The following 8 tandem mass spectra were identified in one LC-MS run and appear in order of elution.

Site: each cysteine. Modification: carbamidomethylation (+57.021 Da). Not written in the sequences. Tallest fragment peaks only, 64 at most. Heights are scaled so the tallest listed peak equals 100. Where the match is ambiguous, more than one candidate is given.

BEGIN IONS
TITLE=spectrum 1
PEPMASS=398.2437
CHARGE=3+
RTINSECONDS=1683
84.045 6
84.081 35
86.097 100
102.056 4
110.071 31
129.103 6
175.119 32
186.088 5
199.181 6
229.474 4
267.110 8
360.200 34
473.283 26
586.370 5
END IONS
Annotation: 84.045 = immonium E-H2O, 84.081 = immonium K-NH3, 86.097 = immonium L/I, 102.056 = immonium E, 110.071 = immonium H, 175.119 = y1, 186.088 = internal GQ, 267.110 = internal HE, 360.200 = y3, 473.283 = y4, 586.370 = y5
What it could be:
- KVHELLIGQR	90%
Chemical formula: C53H93N17O14; Error: +0.4 ppm; Observed mass: 1191.709 Da

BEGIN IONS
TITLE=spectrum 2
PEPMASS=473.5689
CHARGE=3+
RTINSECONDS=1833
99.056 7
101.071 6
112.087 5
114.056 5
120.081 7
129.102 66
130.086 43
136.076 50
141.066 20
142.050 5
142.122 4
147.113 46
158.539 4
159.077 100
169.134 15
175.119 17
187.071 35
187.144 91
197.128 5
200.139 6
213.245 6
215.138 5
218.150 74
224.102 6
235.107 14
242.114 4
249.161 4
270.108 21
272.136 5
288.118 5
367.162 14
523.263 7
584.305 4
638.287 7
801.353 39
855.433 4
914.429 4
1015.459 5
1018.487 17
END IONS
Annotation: 112.087 = immonium R-NH3, 129.102 = y1-H2O, 130.086 = y1-NH3, 136.076 = immonium Y, 147.113 = y1, 159.077 = a2, 187.071 = b2, 187.144 = internal TI-CO, 197.128 = internal TI-H2O, 200.139 = y2-H2O, 215.138 = internal TI, 218.150 = y2, 270.108 = b3-H2O, 272.136 = internal DR, 288.118 = b3, 367.162 = internal PGPD, 584.305 = y6, 855.433 = y8, 914.429 = b8-H2O, 1018.487 = y9
What it could be:
- DATIYDRPGPDAK	99%
Chemical formula: C61H95N17O22; Error: +0.8 ppm; Observed mass: 1417.685 Da

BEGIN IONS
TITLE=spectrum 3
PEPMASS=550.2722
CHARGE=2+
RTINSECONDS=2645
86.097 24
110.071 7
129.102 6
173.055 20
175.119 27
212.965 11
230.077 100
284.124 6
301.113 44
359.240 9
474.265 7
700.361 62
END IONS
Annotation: 86.097 = immonium L/I, 173.055 = b2, 175.119 = y1, 230.077 = b3, 301.113 = b4, 359.240 = y3, 474.265 = y4, 700.361 = y6
What it could be:
- DGGAVPEDALR	99%
Chemical formula: C45H74N14O18; Error: -0.6 ppm; Observed mass: 1098.530 Da

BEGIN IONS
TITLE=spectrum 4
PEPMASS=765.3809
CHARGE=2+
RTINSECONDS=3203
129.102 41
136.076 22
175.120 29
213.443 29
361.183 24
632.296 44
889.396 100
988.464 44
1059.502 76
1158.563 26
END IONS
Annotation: 129.102 = a2, 175.120 = y1, 361.183 = y3, 632.296 = y6, 889.396 = y9, 988.464 = y10, 1059.502 = y11, 1158.563 = y12
What it could be:
- GVGGTVAVAADAAEGER	90%
Chemical formula: C62H104N20O25; Error: -0.6 ppm; Observed mass: 1528.747 Da

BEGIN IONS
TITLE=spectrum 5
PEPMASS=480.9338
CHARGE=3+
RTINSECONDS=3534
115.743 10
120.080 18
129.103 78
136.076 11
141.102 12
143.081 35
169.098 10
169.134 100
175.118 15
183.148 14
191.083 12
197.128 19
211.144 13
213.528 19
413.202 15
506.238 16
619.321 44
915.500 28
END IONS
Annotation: 175.118 = y1, 183.148 = a2, 211.144 = b2, 413.202 = internal PVTD, 506.238 = y4, 619.321 = y5, 915.500 = y8
What it could be:
- LPVTDPAKLEAMR	90%
Chemical formula: C63H109N17O19S; Error: -0.7 ppm; Observed mass: 1439.780 Da

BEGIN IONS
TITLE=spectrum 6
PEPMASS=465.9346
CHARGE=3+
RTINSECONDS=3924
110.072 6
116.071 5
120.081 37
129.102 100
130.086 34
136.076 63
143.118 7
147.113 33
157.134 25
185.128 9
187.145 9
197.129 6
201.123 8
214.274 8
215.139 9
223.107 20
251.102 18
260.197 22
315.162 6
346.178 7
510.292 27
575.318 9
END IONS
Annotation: 120.081 = immonium F, 129.102 = y1-H2O, 130.086 = y1-NH3, 136.076 = immonium Y, 147.113 = y1, 157.134 = a2, 185.128 = b2, 187.145 = internal TI-CO, 197.129 = internal TI-H2O, 201.123 = internal IS, 215.139 = internal TI, 223.107 = internal SY-CO, 251.102 = internal SY, 260.197 = y2, 346.178 = internal FPT, 510.292 = y4, 575.318 = b5
What it could be:
- LAKDFPTISYIK	90%
Chemical formula: C67H106N14O18; Error: +0.7 ppm; Observed mass: 1394.782 Da

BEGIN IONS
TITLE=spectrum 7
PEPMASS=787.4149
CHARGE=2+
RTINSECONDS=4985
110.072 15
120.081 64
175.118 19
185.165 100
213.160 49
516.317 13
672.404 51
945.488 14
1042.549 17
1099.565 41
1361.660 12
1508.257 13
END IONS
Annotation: 120.081 = immonium F, 175.118 = y1, 185.165 = a2, 213.160 = b2, 516.317 = y4, 672.404 = y6, 945.488 = y9, 1042.549 = y10, 1099.565 = y11, 1361.660 = y13
What it could be:
- IVFDGPSADGVEVLR	99%
Chemical formula: C70H112N18O23; Error: +0.3 ppm; Observed mass: 1572.815 Da

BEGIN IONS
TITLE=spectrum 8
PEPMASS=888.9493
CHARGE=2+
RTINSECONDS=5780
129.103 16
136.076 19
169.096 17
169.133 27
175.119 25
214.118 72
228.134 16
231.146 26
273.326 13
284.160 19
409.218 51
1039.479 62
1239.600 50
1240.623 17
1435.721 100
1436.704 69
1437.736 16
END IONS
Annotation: 136.076 = immonium Y, 175.119 = y1, 214.118 = b3, 228.134 = internal VQ, 284.160 = internal PVS, 409.218 = y3, 1039.479 = y8, 1239.600 = y10, 1435.721 = y12
What it could be:
- GGVQPVSIWLSEDYAR	90%
Chemical formula: C80H121N21O25; Error: -0.1 ppm; Observed mass: 1775.884 Da

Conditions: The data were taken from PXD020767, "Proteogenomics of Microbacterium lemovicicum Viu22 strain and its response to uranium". Organism: Microbacterium sp. LEw-1055. Conditions of this sample: strain: Viu22. Protease: trypsin. MS instrument: Q Exactive HF.